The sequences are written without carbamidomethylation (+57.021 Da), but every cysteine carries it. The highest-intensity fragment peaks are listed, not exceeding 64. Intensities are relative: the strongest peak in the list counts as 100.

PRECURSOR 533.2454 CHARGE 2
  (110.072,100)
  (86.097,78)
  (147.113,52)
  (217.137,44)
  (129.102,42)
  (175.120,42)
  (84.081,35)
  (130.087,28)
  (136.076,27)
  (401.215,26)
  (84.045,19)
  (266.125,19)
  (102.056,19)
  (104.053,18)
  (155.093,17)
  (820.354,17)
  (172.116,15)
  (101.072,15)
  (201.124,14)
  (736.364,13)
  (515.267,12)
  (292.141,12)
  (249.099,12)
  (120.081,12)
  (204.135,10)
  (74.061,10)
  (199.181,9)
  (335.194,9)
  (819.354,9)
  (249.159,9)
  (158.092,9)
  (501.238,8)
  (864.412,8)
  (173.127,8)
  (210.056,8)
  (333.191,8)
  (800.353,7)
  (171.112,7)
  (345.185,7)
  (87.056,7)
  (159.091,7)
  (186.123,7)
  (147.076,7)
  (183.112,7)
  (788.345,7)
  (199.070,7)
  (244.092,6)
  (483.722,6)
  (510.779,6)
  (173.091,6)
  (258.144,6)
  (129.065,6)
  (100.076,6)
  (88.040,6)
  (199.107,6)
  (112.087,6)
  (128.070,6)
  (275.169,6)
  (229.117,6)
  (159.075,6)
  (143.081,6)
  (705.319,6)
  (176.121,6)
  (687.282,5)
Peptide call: HQIYDSM(+15.99)R
How sure: 0.85
PTMs: oxidation on M7
Elemental formula: C44H68N14O15S
Calculated mass: 1064.4709 Da
Mass error: +5.0 ppm
Backbone bonds with an ion: 3 of 7
Taxon: Caenorhabditis elegans
Residues the ladder does not order: H1-Q2, Y4-M7
What each peak is: y1 175.120, y5 687.282, y6 800.353, b2 266.125, y1-NH3 158.092, y3-CH4SO 345.185, y6-CH4SO 736.364, b2-NH3 249.099, imm Q-NH3 84.045, imm L/I 86.097, imm D 88.040, imm Q 101.072, imm M 104.053, imm H 110.072, imm R-NH3 112.087, imm Y 136.076, y1 iso1 176.121

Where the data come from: The study's record names Caenorhabditis elegans and Homo sapiens. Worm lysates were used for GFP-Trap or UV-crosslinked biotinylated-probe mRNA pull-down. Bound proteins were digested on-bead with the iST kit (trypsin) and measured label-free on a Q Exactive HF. Protein digestion was performed with trypsin. The measurements used Q Exactive HF as the mass spectrometer and HCD for fragmentation.